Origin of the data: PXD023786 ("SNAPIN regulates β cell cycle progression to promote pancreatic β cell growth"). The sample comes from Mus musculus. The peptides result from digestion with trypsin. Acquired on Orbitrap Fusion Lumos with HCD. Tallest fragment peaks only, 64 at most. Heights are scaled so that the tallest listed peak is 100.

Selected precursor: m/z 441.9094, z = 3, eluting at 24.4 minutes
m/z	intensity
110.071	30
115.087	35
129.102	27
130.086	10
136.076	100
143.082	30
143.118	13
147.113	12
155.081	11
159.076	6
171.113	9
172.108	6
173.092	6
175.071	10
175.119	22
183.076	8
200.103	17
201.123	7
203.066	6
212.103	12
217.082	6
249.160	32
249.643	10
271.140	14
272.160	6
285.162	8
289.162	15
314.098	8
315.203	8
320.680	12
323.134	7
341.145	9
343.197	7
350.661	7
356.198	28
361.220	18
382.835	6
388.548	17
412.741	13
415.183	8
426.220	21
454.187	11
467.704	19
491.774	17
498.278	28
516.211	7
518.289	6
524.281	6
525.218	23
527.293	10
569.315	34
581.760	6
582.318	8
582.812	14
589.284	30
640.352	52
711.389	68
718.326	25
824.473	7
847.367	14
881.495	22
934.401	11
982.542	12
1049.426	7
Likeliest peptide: AAQATGLAAAHSVR
Conf.: near certain, 99%
PTMs: none
Formula: C55H94N20O18
Precursor mass error: +0.7 ppm
Share of listed intensity explained: 54%
Bond coverage: 11 of 13
Organism: Mus musculus
Order not fixed by the main ion series: S12-V13
Interpreted peaks: 175.12: y(1), 361.22: y(3), 498.28: y(4), 249.64: y(4)++, 569.32: y(5), 285.16: y(5)++, 640.35: y(6), 320.68: y(6)++, 711.39: y(7), 356.20: y(7)++, 824.47: y(8), 412.74: y(8)++, 881.50: y(9), 982.54: y(10), 491.77: y(10)++, 527.29: y(11)++, 143.08: b(2), 271.14: b(3), 172.11: y(3)-H2O++, 518.29: y(11)-H2O++, 582.32: y(12)-H2O++, 582.81: y(12)-NH3++, 115.09: a(2), 143.12: int. GL-CO, 155.08: int. AT-H2O, 159.08: int. TG, 171.11: int. GL, 173.09: int. AT, 200.10: int. AQ, 272.16: int. TGL, 343.20: int. ATGL, 110.07: imm H